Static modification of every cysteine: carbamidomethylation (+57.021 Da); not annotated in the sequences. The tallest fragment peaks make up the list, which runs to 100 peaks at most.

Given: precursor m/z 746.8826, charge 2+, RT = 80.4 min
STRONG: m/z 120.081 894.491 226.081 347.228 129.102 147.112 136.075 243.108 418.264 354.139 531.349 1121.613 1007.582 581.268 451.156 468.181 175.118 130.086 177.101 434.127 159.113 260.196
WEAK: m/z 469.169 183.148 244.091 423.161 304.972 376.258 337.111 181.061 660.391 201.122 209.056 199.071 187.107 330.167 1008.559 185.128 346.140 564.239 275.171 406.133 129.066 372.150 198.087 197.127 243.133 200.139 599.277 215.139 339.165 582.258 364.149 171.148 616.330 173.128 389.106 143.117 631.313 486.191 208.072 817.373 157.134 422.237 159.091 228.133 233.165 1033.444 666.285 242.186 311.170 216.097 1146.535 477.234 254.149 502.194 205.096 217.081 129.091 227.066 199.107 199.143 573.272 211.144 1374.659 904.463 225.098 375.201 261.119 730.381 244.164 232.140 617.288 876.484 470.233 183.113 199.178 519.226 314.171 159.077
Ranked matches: {"ENQNLFSELASLK": "99%"}
Molecular formula: C65H105N17O23; Precursor mass error: -4.2 ppm; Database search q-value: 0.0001
Fragment assignments: {"120.081": "immonium F", "894.491": "y8", "226.081": "b2-H2O", "347.228": "y3", "129.102": "y1-H2O", "147.112": "y1", "243.108": "int(NQ)", "418.264": "y4", "354.139": "b3-H2O", "531.349": "y5", "1121.613": "y10", "1007.582": "y9", "581.268": "b5-H2O", "468.181": "b4-H2O", "130.086": "y1-NH3", "260.196": "y2", "469.169": "b4-NH3", "244.091": "b2", "660.391": "y6", "201.122": "int(SL)", "199.071": "int(SE-H2O)", "330.167": "int(SEL)", "185.128": "int(LA)", "346.140": "int(FSE-H2O)", "372.150": "b3", "243.133": "int(EL)", "200.139": "int(NL-CO)", "599.277": "b5", "215.139": "int(EL-CO)", "364.149": "int(FSE)", "616.330": "y11-H2O++", "173.128": "int(SL-CO)", "486.191": "b4", "157.134": "int(LA-CO)", "228.133": "int(NL)", "242.186": "y2-H2O", "216.097": "a2", "1146.535": "b10", "477.234": "int(LFSE)", "217.081": "int(SE)", "227.066": "b2-NH3", "375.201": "int(NLF)", "876.484": "y8-H2O", "470.233": "int(NQNL)", "183.113": "int(SL-H2O)", "314.171": "int(ELA)", "159.077": "int(AS)"}

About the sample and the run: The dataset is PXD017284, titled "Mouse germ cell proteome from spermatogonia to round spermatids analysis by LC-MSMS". Organism of origin: Mus musculus. Experimental condition: material: male germ cells; fraction: fraction 3. The digesting enzyme was trypsin. Measured on Q Exactive HF (HCD).